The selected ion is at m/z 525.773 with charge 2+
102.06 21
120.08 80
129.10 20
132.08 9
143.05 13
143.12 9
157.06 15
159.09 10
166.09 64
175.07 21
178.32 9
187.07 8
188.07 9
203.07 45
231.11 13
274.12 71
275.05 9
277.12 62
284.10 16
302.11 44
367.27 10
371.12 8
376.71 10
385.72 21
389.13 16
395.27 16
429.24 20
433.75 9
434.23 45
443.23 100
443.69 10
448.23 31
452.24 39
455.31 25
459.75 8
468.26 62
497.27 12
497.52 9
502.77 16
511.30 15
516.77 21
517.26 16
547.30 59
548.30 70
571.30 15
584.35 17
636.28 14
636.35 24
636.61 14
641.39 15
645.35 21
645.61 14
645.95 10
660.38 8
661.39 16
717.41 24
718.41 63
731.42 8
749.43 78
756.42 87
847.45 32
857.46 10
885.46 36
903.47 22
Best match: DWLRGKEF
Conf.: 0.99
Modifications: none | Monoisotopic mass: 1049.5294 Da | Intensity explained: 52% | Bonds covered: 6 of 7 | Neutral mass: 1049.531 Da | Peptide ends: one end was not made by the enzyme | Residues whose order the peaks leave open: G5-K6
Peak assignments:
mz,ion
443.23,b7²⁺
756.42,b6
120.08,immonium F
749.43,y6
274.12,a2
166.09,y1
277.12,y2-H2O
468.26,y7²⁺
434.23,b7-H2O²⁺
302.11,b2
885.46,b7
455.31,int(LRGK)
636.35,y5
516.77,precursor-H2O²⁺
102.06,immonium E
517.26,precursor-NH3²⁺
284.10,b2-H2O
571.30,b4
159.09,immonium W
857.46,a7
731.42,y6-H2O
459.75,y7-NH3²⁺

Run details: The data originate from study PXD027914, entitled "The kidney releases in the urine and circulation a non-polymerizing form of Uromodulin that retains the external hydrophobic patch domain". Organism: Homo sapiens. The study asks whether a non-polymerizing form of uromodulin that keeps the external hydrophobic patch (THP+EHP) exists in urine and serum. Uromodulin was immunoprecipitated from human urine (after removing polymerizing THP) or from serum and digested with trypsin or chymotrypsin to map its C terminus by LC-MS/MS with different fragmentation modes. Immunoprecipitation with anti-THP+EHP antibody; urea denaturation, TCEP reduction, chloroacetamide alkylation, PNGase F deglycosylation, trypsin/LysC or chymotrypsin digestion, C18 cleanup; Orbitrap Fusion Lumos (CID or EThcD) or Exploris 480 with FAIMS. Recorded for this sample: method: Orbitrap Fusion Lumos, chymotrypsin digest, EThcD. Cleaved with chymotrypsin. Frag. method: HCD.